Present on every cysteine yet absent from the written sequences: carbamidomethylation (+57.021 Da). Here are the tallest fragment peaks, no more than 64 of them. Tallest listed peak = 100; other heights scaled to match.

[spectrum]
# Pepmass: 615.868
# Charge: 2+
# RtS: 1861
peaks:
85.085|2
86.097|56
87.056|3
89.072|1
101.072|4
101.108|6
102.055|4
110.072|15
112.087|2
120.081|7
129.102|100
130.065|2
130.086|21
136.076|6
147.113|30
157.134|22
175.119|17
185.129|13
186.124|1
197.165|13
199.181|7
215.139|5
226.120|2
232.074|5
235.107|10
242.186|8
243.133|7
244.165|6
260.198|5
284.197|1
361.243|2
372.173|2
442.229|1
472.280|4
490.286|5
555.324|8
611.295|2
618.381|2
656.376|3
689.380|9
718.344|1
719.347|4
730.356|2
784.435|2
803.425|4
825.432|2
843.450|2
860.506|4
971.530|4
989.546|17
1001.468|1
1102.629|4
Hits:
#1 KIEELKETIK [0.99]
Chemical formula: C55H99N13O18; Cleavages seen: 8 of 9; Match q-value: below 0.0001; Observed mass: 1229.721 Da; Order not shown by the fragments: E4-L5
Assignments: 129.102 y1-H2O | 86.097 imm L/I | 147.113 y1 | 130.086 y1-NH3 | 989.546 y8 | 242.186 b2 | 101.108 a1 | 260.198 y2 | 490.286 y4 | 1102.629 y9 | 102.055 imm E | 971.530 b8 | 472.280 y4-H2O | 860.506 y7 | 372.173 IEE internal | 361.243 y3 | 618.381 y5

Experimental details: Origin (species): Arabidopsis thaliana. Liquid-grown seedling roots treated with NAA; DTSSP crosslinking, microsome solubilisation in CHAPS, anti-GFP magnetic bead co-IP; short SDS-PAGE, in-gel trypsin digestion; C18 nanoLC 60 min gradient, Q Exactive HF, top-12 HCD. The peptides result from digestion with trypsin.